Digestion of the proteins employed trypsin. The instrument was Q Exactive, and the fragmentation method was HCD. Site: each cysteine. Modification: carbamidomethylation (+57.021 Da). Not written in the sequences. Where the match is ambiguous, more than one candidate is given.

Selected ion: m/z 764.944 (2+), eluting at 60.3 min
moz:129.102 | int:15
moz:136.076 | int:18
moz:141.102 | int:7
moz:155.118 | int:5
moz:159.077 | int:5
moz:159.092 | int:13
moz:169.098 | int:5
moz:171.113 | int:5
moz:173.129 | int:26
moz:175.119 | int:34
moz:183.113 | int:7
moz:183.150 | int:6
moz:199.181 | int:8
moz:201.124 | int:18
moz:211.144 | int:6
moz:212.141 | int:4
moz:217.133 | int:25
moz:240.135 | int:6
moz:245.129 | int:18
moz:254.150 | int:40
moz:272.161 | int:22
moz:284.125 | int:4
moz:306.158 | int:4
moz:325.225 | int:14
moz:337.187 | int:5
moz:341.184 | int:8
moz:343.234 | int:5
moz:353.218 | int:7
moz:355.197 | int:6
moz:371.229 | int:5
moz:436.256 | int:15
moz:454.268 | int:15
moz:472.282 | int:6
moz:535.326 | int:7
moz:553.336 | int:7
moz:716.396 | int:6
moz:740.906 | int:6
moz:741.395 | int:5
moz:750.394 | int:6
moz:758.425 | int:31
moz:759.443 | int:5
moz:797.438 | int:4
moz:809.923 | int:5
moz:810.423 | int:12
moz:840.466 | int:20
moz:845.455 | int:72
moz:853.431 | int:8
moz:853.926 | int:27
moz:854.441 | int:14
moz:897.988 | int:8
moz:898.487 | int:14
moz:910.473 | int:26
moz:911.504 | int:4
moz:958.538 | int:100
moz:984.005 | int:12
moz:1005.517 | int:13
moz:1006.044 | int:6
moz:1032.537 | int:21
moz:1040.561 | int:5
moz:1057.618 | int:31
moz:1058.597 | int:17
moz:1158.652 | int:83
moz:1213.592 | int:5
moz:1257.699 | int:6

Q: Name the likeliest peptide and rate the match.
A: LGTVTVISPLELMR
Confidence: 99%
Runners-up: -

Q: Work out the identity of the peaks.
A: 159.077: int GT, 171.113: b(2), 173.129: int TV-28, 175.119: y(1), 183.113: int TV-18, 183.150: int PL-28, 201.124: int TV, 211.144: int PL, 254.150: b(3)-18, 272.161: b(3), 306.158: y(2), 343.234: a(4), 353.218: b(4)-18, 371.229: b(4), 454.268: b(5)-18, 472.282: b(5), 553.336: b(6)-18, 741.395: y(6)-17, 758.425: y(6), 845.455: y(7), 958.538: y(8), 1057.618: y(9), 1158.652: y(10)

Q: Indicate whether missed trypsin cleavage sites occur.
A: Missed cleavages: none.